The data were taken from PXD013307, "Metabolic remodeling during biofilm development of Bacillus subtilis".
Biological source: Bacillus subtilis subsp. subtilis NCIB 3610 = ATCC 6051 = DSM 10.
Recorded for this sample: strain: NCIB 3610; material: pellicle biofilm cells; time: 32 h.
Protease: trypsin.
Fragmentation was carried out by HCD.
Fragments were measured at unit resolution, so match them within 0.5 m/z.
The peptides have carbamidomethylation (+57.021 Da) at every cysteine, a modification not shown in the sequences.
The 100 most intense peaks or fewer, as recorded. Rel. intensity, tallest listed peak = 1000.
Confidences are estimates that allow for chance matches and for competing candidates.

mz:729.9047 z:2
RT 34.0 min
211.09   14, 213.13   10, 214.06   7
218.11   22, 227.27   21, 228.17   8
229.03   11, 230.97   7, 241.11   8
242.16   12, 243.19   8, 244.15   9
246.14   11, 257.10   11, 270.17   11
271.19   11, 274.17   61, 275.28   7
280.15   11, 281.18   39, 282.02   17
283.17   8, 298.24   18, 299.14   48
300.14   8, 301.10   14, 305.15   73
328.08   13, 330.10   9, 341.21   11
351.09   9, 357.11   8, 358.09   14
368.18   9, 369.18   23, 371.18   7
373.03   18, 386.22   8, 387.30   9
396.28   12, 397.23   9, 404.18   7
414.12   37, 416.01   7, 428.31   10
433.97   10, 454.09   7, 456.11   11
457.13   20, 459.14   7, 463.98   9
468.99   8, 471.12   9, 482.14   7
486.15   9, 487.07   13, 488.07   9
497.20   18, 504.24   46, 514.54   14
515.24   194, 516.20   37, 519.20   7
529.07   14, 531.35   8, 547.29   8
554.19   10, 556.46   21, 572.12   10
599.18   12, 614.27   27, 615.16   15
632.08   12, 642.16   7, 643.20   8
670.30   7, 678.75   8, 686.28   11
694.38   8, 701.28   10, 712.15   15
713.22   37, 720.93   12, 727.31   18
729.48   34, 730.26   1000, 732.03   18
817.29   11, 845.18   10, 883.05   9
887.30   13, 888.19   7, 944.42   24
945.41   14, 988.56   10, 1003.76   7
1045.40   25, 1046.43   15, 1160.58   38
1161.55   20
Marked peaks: 218.11 (y2), 305.15 (y3), 515.24 (y5), 614.27 (y6), 727.31 (y7), 988.56 (y9), 1045.40 (y10), 1160.58 (y11), 299.14 (b3), 414.12 (b4), 471.12 (b5), 944.42 (b9), 497.20 (y5-H2O), 281.18 (b3-H2O), 454.09 (b5-NH3), 554.19 (b6-H2O), 271.19 (a3), 386.22 (a4), 516.20 (y5 isotope), 615.16 (y6 isotope), 945.41 (b9 isotope), 1046.43 (y10 isotope), 1161.55 (y11 isotope)
Best candidate: GKIDGTCIVPISAK
Certainty: very strong, 99%
Chemical formula: C63H111N17O20S
Monoisotopic mass: 1457.7912 Da
Share of listed intensity explained: 27%
Bonds covered: 8 of 13
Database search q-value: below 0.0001
Protein: Polyketide synthase PksJ (pksJ, P40806)
Protein positions: 2194-2207
Neutral mass: 1457.795 Da